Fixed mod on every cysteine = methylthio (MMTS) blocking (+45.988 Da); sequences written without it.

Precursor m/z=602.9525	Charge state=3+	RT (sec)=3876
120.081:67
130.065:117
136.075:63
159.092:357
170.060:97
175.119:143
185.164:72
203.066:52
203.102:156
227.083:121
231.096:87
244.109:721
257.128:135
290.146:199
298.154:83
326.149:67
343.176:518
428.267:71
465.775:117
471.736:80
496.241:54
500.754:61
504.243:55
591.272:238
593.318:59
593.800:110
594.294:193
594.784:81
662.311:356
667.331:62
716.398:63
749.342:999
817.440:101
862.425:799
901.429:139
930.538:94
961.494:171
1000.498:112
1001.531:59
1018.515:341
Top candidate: TEDQFSVVDFNHNVR
Confidence: 0.90
Modified residues: none | Formula: C78H115N23O27 | Calculated mass: 1805.8333 Da | Precursor error: +1.3 ppm | Intensity explained: 13% | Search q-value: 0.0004 | Protein: Inter-alpha-trypsin inhibitor heavy chain 2 (Itih2, A0A8I5ZVC4) | Position in protein: 346-360 | Neutral mass: 1805.836 Da | Order not shown by the fragments: T1-E2, D3-Q4, S6-V7, D9-V14
Fragment ions: y1 175.119 | y7 901.429 | y8 1000.498 | y8²⁺ 500.754 | y10²⁺ 593.800 | y11²⁺ 667.331 | b2 231.096 | a2 203.102 | imm(F) 120.081

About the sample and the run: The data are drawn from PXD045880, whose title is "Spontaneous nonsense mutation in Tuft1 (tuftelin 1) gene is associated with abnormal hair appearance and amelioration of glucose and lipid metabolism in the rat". Sample source (organism): Rattus norvegicus. Experimental condition: strain: BXH6 recombinant inbred; material: liver; genotype: wild type. enzyme=trypsin. Acquired on Orbitrap Exploris 480 with HCD.